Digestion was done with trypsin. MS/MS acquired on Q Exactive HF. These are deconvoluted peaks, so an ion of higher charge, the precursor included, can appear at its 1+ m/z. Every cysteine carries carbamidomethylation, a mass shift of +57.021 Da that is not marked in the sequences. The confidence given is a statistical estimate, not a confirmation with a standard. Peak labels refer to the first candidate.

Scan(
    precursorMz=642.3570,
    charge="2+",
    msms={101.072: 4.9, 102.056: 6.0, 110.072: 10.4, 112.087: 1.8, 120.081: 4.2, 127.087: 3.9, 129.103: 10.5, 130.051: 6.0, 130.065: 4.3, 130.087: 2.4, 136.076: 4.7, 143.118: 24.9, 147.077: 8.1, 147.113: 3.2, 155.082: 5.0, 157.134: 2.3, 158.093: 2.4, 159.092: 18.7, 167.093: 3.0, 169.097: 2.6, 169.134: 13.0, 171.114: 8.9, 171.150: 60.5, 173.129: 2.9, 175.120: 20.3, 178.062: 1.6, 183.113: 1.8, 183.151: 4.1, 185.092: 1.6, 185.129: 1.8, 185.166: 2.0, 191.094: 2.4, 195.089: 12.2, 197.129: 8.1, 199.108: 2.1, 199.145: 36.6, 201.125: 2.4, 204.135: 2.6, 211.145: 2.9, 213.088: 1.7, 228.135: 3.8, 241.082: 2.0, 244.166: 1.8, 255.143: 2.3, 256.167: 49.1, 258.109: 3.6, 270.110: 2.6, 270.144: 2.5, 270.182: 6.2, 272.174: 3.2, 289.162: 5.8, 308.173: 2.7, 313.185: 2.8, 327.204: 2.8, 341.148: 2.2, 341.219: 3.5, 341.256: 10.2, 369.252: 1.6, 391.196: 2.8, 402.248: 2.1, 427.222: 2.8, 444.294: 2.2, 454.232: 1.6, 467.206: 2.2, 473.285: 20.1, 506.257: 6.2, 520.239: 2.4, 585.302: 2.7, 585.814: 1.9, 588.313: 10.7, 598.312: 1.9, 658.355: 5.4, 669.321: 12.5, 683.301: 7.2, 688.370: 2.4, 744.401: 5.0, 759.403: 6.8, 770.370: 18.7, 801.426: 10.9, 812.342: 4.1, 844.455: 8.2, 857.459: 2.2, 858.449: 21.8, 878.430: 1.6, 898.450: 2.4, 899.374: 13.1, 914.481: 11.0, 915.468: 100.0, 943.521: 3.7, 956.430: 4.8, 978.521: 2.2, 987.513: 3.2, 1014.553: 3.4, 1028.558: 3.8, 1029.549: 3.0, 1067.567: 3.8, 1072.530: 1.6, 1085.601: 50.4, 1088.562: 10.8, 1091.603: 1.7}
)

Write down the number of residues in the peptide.
Residues: 13.

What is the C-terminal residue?
R, arginine.

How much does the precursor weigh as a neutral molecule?
The expression (m/z − 1.00728) × 2 evaluates to 1282.699 Da.

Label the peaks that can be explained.
y(1) = 175.12, y(5) = 588.31, y(7) = 744.40, y(8) = 858.45, y(9) = 915.47, b(2) = 199.15, b(4) = 369.25, y(1)-NH3 = 158.09, y(11)-H2O = 1067.57, a(2) = 171.15, a(4) = 341.26, VAG internal = 228.14, GVV internal = 256.17, VVA internal = 270.18, VVAG internal = 327.20, Imm-Q = 101.07, Imm-R-NH3 = 112.09

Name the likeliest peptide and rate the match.
VVVAGNGVVDAQR (95%)

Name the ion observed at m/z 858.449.
The ion observed at m/z 858.449 is y(8). It represents the last 8 residues (NGVVDAQR), charge 1+.